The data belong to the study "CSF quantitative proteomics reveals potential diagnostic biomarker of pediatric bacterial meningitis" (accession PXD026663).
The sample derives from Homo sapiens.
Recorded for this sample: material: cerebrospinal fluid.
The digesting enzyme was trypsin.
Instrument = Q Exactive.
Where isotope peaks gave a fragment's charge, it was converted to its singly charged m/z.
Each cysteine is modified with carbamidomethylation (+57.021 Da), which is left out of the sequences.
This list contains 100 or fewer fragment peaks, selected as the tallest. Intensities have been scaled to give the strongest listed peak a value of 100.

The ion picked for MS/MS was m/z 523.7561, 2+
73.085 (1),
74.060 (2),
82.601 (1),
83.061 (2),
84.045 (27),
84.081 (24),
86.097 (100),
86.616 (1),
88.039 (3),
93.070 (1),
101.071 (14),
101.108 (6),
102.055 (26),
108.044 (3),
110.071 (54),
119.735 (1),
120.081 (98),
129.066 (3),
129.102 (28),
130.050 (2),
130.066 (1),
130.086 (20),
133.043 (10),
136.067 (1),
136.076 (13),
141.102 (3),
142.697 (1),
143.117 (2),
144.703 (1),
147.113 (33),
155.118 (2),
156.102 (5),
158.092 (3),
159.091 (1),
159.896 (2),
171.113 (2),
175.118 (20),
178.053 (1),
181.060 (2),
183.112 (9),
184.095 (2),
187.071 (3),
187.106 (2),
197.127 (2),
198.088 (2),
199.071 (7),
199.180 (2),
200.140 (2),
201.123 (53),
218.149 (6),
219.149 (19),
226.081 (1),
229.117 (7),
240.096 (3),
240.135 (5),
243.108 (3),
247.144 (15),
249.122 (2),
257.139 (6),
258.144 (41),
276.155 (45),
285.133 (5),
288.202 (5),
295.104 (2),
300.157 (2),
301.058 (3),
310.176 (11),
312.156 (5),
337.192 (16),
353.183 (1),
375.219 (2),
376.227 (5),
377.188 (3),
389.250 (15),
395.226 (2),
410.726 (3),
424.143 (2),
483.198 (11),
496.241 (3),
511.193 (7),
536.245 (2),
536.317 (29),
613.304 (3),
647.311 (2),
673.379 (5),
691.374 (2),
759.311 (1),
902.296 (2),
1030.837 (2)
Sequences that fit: {"(-17.03)-QDFHFTLR": "very strong"}
Modified residues: cyclisation to pyroglutamate on the N-terminus
Molecular formula: C49H67N13O13
Calculated monoisotopic mass: 1045.4981 Da
Precursor mass error: -0.5 ppm
Intensity explained: 48%
Bonds covered: 6 of 7
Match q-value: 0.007
Protein match: UDP-GalNAc:beta-1,3-N-acetylgalactosaminyltransferase 1 (B3GALNT1, O75752)
Position in protein: 61-68
Precursor neutral mass: 1045.498 Da
Residues whose order the peaks leave open: Q1-D2
Ion assignments:
imm. L/I	86.10
imm. F	120.08
imm. H	110.07
y4	536.32
a1	84.05
y1	175.12
y5(2+)	337.19
y3	389.25
imm. Q	101.07
a4	483.20
a2	199.07
b4	511.19
internal FH-CO	257.14
y2	288.20
internal FH	285.13
y5	673.38
y6(2+)	410.73
imm. D	88.04
y1-NH3	158.09
imm. T	74.06
internal FT	249.12
b6	759.31